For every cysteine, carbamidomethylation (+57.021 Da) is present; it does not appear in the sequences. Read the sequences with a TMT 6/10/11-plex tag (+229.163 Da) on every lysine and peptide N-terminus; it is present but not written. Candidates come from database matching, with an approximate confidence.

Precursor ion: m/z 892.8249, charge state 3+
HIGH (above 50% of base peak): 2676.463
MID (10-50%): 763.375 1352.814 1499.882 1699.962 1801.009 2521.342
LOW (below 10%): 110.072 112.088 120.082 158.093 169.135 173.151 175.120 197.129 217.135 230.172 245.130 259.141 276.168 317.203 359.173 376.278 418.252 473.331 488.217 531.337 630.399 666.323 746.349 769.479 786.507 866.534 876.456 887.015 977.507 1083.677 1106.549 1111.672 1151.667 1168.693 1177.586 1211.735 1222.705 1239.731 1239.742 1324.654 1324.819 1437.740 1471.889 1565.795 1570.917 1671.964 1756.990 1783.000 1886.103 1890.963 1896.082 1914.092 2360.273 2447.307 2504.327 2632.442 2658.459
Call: STLVRPVEGAIFAETIPFNETR
Confidence in the match: 0.99
Calculated monoisotopic mass: 2675.4486 Da; Share of listed intensity explained: 86%; Bond coverage: 17 of 21; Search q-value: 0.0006; Taxon: Cupriavidus necator; Observed mass: 2675.453 Da; Stretches of unproven order: P6-E8, F18-E20
Interpreted peaks: 175.12: y1; 276.17: y2; 666.32: y5; 763.38: y6; 876.46: y7; 977.51: y8; 1106.55: y9; 1177.59: y10; 1324.65: y11; 1437.74: y12; 1565.80: y14; 1890.96: y17; 2360.27: y21; 317.20: b1; 418.25: b2; 531.34: b3; 630.40: b4; 786.51: b5; 1111.67: b8; 1168.69: b9; 1239.73: b10; 1352.81: b11; 1499.88: b12; 1570.92: b13; 1699.96: b14; 1801.01: b15; 1914.09: b16; 158.09: y1-17; 259.14: y2-17; 746.35: y6-17; 769.48: b5-17; 866.53: b6-17; 1151.67: b9-17; 1222.71: b10-17; 1783.00: b15-18; 1896.08: b16-18; 1083.68: a8; 1211.74: a10; 1324.82: a11; 1471.89: a12; 1671.96: a14; 1886.10: a16; 2676.46: parent; 169.14: int PV-28; 197.13: int PV; 217.14: int PF-28; 245.13: int PF; 359.17: int PFN; 488.22: int PFNE; 112.09: imm. R-17; 120.08: imm. F; 230.17: intact tag

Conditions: Material from Cupriavidus necator H16 was analysed. The sample: strain: H16; material: cells. The proteins were cleaved with trypsin. Instrument of acquisition: Q Exactive. Fragment m/z values are singly charged equivalents where a charge could be assigned, and as recorded otherwise.